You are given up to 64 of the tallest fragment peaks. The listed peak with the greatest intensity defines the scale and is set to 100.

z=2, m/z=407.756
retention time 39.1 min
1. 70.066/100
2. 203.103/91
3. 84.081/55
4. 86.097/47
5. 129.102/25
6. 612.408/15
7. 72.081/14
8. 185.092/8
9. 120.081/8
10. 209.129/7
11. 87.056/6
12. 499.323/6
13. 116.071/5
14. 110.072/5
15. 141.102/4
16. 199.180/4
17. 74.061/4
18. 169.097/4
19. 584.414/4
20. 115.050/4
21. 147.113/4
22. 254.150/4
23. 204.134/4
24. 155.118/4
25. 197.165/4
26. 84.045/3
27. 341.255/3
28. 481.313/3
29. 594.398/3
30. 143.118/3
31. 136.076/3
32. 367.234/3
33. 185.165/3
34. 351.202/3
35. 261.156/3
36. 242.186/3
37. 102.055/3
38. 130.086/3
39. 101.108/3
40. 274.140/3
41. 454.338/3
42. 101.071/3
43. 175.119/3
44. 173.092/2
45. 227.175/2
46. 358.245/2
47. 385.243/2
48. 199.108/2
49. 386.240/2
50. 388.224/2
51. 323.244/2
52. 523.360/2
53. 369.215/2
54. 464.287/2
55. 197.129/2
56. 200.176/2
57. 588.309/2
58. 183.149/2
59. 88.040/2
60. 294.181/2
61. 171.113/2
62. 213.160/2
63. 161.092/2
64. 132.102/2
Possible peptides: {"KVIISAPS": 0.95}
Modified residues: none
Monoisotopic mass: 813.4960 Da
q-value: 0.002
Observed mass: 813.497 Da
Peptide ends: one end was not made by the enzyme
Order not shown by the fragments: K1-I3, P7-S8
Ion assignments: 70.066 (P immonium) | 72.081 (V immonium) | 84.081 (K-NH3 immonium) | 86.097 (L/I immonium) | 88.040 (y1-H2O) | 101.108 (a1) | 141.102 (int AP-CO) | 169.097 (int AP) | 185.092 (y2-H2O) | 185.165 (int VI-CO) | 199.180 (int II-CO) | 200.176 (a2) | 203.103 (y2) | 213.160 (int VI) | 227.175 (int II) | 274.140 (y3) | 323.244 (b3-H2O) | 341.255 (b3) | 369.215 (int ISAP) | 385.243 (int IISA) | 454.338 (b4) | 523.360 (b5-H2O) | 584.414 (a6) | 594.398 (b6-H2O) | 612.408 (b6)

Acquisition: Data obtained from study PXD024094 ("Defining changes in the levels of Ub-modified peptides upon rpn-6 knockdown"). Organism: Caenorhabditis elegans. Conditions of this sample: material: whole worms; genotype: wild type; time: day 5 of adulthood; extract: diGly (K-ε-GG) peptide enrichment; treatment: vector RNAi (control). Proteolytic enzyme: trypsin. The measurements used Q Exactive HF as the mass spectrometer and HCD for fragmentation.